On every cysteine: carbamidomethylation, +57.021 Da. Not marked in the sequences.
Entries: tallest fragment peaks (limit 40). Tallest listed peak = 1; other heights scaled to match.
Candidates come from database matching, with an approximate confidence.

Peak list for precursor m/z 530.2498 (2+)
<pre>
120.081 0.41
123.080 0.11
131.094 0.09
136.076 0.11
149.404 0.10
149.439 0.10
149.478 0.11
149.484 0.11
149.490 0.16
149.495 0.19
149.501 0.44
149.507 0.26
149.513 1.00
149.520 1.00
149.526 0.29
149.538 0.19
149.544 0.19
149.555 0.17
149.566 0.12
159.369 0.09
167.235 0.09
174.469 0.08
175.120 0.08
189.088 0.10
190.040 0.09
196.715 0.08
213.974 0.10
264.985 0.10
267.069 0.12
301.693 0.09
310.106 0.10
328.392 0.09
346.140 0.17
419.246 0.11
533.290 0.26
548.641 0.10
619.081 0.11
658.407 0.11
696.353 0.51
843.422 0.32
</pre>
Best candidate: DTFYNLMR, probability 99%
Molecular formula: C47H70N12O14S; Monoisotopic mass: 1058.4855 Da; Intensity explained: 26%; Backbone bonds with an ion: 5 of 7; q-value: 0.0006; Protein: Dynein heavy chain, putative (PBANKA_0507300, A0A509AIQ6); Protein's organism: Plasmodium berghei; Stretches of unproven order: D1-T2, L6-M7
Peak annotations:
Imm-F	120.081
Imm-Y	136.076
y1	175.120
a2	189.088
b3-H2O	346.140
y3	419.246
y4	533.290
y5	696.353
y6	843.422

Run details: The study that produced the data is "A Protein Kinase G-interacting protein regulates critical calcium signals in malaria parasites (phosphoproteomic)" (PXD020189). The material is from Plasmodium berghei ANKA. Proteins separated by SDS-PAGE, 180-220 kDa band excised, in-gel trypsin digestion, TiO2 then Fe-NTA phosphopeptide enrichment; nanoLC C18 90 min gradient, Orbitrap Fusion Lumos DDA with HCD. Experimental condition: strain: ANKA. Proteins were proteolysed with trypsin. Instrument: Orbitrap Fusion Lumos.